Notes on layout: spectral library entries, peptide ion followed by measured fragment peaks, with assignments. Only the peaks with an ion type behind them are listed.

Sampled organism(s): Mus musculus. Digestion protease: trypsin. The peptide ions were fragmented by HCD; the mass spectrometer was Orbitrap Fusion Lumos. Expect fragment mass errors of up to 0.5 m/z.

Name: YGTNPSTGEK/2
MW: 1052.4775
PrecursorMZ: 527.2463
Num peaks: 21
147.2 19 y1
193.1 8 a2
221.2 26 b2
276.1 9 y2
322.1 13 b3
408.2 11 a4
418.2 15 b4-H2O
419.2 16 b4-NH3
434.1 9 y4
436.2 14 b4
505.3 18 a5
518.2 97 precursor-H2O++
521.3 10 y5
618.3 100 y6
619.2 29 y6 M+1
732.3 40 y7
733.2 14 y7 M+1
833.4 36 y8
834.4 15 y8 M+1
890.4 63 y9
891.3 17 y9 M+1
Confidence in the match: near certain